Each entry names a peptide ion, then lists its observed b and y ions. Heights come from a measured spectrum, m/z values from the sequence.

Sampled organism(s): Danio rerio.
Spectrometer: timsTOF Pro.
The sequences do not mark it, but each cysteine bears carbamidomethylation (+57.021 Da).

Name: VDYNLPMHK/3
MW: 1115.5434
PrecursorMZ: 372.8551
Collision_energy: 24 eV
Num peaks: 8
215.103 430 b2+
284.172 360 y2+
378.166 210 b3+
415.212 490 y3+
492.209 480 b4+
512.265 999 y4+
625.349 350 y5+
739.392 539 y6+

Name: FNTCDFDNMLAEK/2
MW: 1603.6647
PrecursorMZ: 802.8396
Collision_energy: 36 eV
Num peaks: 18
262.119 947 b2+
276.155 628 y2+
347.193 999 y3+
363.166 453 b3+
460.277 628 y4+
523.197 237 b4+
591.317 124 y5+
638.224 422 b5+
705.360 587 y6+
785.292 247 b6+
820.387 185 y7+
900.319 268 b7+
967.455 371 y8+
1014.362 330 b8+
1082.482 237 y9+
1242.513 546 y10+
1258.487 93 b10+
1343.561 113 y11+

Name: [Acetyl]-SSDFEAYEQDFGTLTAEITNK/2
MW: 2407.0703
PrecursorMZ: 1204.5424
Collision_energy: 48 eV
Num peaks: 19
261.156 421 y2+
332.109 507 b3+
362.203 878 y3+
475.287 450 y4+
479.177 999 b4+
604.330 814 y5+
608.220 557 b5+
675.367 314 y6+
679.257 514 b6+
776.415 321 y7+
842.320 314 b7+
889.499 250 y8+
971.363 307 b8+
990.547 178 y9+
1047.568 228 y10+
1194.636 200 y11+
1214.448 193 b10+
1309.663 128 y12+
1566.765 271 y14+

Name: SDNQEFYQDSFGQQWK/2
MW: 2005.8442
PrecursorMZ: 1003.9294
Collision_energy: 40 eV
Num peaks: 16
317.109 253 b3+
333.192 597 y2+
445.168 609 b4+
461.251 597 y3+
574.210 884 b5+
589.309 459 y4+
646.331 448 y5+
721.279 276 b6+
793.399 471 y6+
880.431 241 y7+
884.342 103 b7+
995.458 941 y8+
1012.401 999 b8+
1123.517 138 y9+
1127.428 115 b9+
1286.580 287 y10+

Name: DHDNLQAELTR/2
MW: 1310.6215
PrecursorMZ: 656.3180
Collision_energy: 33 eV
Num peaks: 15
253.093 359 b2+
368.120 743 b3+
389.251 128 y3+
482.163 999 b4+
518.293 384 y4+
589.330 359 y5+
595.247 628 b5+
717.389 487 y6+
723.306 320 b6+
794.343 371 b7+
830.473 256 y7+
923.385 115 b8+
944.516 256 y8+
1036.469 474 b9+
1059.543 115 y9+